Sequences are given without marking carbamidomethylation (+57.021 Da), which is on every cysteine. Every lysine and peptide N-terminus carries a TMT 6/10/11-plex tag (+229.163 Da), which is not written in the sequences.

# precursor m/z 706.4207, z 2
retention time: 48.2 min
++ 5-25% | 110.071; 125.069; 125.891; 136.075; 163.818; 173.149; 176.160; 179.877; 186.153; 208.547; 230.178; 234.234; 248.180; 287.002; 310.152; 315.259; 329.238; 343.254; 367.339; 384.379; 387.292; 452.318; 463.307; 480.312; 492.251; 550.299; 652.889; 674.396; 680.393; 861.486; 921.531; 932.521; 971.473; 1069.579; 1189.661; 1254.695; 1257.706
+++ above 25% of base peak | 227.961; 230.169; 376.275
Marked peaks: {"imm. H": 110.071, "whole tag": 230.169, "a1+": 315.259, "b1+": 343.254, "y1+": 376.275, "a2+": 452.318, "b2+": 480.312, "b4+": 680.393, "y5+": 861.486, "b6+": 921.531, "y6+": 932.521, "y7+": 1069.579}
Leading candidate: LHAEQLDK [almost certain]
Theoretical neutral mass: 1410.8237 Da
Mass error: +2.3 ppm
Share of listed intensity explained: 50%
Cleavages seen: 6 of 7
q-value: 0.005
Protein match: IGF-II mRNA-binding protein, isoform L (Imp, M9NF14)
Location: 111-118
Organism: Drosophila melanogaster
Observed mass: 1410.827 Da
Residues whose order the peaks leave open: Q5-L6

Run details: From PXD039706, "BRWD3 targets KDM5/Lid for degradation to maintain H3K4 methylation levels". The sample originates from Drosophila melanogaster. Recorded for this sample: material: embryos; time: 18-24 h after egg laying; extract: anti-HA immunoprecipitation; mixed conditions: BRWD3-HA IP and Oregon-R control IP, 3 replicates each. The sample was digested using trypsin. MS2 spectra: HCD, acquired on Orbitrap Fusion.